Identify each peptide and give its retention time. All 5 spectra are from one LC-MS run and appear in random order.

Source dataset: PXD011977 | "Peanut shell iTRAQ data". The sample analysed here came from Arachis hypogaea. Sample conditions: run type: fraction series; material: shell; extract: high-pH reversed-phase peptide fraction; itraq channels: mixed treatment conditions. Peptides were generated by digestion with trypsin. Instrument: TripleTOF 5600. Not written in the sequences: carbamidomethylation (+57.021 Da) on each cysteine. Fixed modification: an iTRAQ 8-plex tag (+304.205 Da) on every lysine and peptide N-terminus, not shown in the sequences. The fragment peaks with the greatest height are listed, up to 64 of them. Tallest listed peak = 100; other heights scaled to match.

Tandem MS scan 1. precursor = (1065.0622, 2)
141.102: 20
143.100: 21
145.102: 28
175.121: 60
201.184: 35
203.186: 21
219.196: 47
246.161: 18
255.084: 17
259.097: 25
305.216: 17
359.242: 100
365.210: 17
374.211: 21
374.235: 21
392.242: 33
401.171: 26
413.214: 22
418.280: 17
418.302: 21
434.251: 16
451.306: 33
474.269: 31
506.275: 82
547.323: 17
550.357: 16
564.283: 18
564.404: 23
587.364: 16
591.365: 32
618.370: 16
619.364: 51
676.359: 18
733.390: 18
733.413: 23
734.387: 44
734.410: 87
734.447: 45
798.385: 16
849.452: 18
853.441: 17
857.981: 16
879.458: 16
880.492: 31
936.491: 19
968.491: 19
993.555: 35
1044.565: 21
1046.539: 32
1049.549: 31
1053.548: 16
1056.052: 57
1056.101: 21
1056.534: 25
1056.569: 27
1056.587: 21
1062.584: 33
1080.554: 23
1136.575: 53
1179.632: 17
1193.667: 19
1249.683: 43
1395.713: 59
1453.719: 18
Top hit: SNINFLSLSDFLDLAR - 99%
Annotation: 175.121: y1, 359.242: y3, 392.242: b1, 474.269: y4, 591.365: a3, 619.364: b3, 733.413: b4, 734.410: y6, 849.452: y7, 880.492: b5, 936.491: y8, 993.555: b6, 1049.549: y9, 1056.569: precursor-NH3^2, 1062.584: b7-H2O, 1136.575: y10, 1193.667: b8, 1249.683: y11
Recorded at 58.9 min

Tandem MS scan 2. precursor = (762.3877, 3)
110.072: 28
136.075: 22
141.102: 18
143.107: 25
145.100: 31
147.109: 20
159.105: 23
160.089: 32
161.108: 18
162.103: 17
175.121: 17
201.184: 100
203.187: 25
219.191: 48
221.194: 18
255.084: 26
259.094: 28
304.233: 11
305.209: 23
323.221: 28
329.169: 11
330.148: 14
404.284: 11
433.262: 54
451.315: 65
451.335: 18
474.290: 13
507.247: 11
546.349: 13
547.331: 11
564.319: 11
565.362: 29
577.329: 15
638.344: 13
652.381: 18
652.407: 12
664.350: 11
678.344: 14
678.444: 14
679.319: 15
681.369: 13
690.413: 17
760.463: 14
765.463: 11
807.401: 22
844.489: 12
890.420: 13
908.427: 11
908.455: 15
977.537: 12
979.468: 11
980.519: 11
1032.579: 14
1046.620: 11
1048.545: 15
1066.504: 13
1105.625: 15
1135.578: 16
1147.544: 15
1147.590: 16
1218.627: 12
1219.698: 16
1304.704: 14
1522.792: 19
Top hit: QMDQTASFSGYLSNK - 99%
Annotation: 136.075: imm. Y, 305.209: intact tag, 433.262: b1, 451.315: y1, 564.319: b2, 565.362: y2, 652.381: y3, 765.463: y4, 807.401: b4, 890.420: b5-H2O, 908.455: b5, 979.468: b6, 1066.504: b7
Recorded at 23.5 min

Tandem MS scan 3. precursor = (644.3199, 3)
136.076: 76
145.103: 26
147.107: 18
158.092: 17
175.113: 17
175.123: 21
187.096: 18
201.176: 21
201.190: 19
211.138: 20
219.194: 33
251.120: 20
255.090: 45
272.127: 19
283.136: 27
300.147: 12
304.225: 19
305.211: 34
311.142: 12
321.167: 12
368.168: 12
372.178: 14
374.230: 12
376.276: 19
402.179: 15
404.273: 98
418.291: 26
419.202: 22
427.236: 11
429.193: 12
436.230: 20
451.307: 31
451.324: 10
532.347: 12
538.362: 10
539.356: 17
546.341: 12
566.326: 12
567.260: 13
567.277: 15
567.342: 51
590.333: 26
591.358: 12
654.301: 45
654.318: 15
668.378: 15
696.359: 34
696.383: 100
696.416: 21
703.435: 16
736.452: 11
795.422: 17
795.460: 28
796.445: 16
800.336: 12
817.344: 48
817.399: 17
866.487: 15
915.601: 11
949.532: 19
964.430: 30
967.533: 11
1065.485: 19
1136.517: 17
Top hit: VYEVATFYSMFNR - 99%
Annotation: 136.076: imm. Y, 158.092: y1-NH3, 305.211: intact tag, 404.273: b1, 419.202: y3-NH3, 436.230: y3, 539.356: a2, 567.277: y4, 567.342: b2, 654.301: y5, 696.383: b3, 795.460: b4, 800.336: y6-NH3, 866.487: b5, 949.532: b6-H2O, 964.430: y7, 967.533: b6, 1065.485: y8, 1136.517: y9
Recorded at 56.4 min

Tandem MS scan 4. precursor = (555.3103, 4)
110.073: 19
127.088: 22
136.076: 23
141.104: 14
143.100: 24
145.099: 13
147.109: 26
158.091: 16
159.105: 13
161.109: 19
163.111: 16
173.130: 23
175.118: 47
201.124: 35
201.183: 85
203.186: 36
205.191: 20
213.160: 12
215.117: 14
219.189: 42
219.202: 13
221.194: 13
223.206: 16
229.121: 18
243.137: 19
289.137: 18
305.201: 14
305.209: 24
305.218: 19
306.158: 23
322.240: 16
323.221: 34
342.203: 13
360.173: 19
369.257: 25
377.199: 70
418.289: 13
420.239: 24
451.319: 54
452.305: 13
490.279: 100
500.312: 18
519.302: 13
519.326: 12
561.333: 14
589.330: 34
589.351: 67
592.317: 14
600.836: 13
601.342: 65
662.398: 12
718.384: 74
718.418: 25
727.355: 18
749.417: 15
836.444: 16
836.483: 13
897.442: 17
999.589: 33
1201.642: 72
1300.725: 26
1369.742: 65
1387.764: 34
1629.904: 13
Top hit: KFDSDVSLEVIAMR - 99%
Annotation: 158.091: y1-NH3, 175.118: y1, 201.124: SL internal, 213.160: VI internal, 289.137: y2-NH3, 305.209: intact tag, 306.158: y2, 342.203: LEV internal, 360.173: y3-NH3, 369.257: b1^2, 377.199: y3, 490.279: y4, 500.312: b3^2, 589.351: y5, 601.342: b5^2, 718.384: y6, 999.589: b3, 1201.642: y11-H2O, 1300.725: b6, 1369.742: b7-H2O, 1387.764: b7, 1629.904: b9
Recorded at 29.9 min

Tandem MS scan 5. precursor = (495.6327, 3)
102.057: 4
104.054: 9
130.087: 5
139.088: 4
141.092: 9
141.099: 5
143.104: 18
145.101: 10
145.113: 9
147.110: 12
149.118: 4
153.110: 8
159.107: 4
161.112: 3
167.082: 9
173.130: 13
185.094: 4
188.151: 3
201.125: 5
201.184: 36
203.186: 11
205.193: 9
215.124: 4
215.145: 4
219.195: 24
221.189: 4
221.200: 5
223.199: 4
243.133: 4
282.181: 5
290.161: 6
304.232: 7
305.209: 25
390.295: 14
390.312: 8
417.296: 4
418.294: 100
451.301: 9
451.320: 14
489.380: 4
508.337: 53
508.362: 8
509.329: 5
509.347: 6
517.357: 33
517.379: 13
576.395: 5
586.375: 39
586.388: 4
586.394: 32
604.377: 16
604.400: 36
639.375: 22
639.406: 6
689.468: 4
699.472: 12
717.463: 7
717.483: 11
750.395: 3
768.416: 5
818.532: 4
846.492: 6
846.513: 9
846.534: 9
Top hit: LVSLEMGK - 99%
Annotation: 104.054: imm. M, 243.133: LE internal, 305.209: intact tag, 390.295: a1, 418.294: b1, 451.320: y1, 508.337: y2, 517.357: b2, 576.395: a3, 586.388: b3-H2O, 604.400: b3, 639.375: y3, 699.472: b4-H2O, 717.483: b4, 750.395: y4-H2O, 768.416: y4, 846.534: b5
Recorded at 24.2 min